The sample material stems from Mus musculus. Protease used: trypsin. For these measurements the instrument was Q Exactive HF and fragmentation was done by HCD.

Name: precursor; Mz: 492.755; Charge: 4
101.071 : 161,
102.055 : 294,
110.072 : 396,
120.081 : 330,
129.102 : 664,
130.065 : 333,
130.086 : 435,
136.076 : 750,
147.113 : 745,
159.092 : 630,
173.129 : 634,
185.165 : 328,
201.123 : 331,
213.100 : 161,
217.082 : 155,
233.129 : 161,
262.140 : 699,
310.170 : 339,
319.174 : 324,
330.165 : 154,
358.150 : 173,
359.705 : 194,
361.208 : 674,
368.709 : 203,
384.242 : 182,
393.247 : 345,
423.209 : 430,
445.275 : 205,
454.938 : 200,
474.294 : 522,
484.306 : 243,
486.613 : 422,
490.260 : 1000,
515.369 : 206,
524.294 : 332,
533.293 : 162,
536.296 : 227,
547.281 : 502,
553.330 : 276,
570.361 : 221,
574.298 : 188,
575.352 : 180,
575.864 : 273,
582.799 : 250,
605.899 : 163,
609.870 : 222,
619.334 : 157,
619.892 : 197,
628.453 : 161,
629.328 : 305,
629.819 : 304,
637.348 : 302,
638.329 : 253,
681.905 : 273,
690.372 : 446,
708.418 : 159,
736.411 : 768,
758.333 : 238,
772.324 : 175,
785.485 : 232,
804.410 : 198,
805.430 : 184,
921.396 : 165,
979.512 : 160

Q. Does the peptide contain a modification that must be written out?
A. No modifications to list.

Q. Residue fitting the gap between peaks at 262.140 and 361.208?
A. Here the gap is 99.068, a match for valine (V) with its residue mass of 99.068.

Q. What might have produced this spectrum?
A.
1) REHLTVWGNANSEIVDK	99%

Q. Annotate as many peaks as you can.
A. 490.260 = b8++, 736.411 = b6, 147.113 = y1, 262.140 = y2, 361.208 = y3, 129.102 = y1-H2O, 173.129 = int(TV-CO), 159.092 = imm. W, 474.294 = y4, 547.281 = b9++, 690.372 = y6, 130.086 = y1-NH3, 423.209 = b3, 110.072 = imm. H, 310.170 = b5-H2O++, 201.123 = int(TV), 319.174 = b5++, 637.348 = b5, 102.055 = imm. E, 582.799 = b10++, 536.296 = b4, 368.709 = b6++, 804.410 = y7, 359.705 = b6-H2O++, 358.150 = int(WGN), 979.512 = b8, 708.418 = a6, 619.334 = b5-H2O, 217.082 = int(SE), 330.165 = int(SEI)

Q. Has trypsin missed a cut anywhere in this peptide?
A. Cleavage did not occur after R1; the total is 1.

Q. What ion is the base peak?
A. The m/z 490.260 peak is b8++, meaning the first 8 residues (REHLTVWG), charge 2+.

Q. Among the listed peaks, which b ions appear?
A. b3, b4, b5, b6, b8, b9 and b10.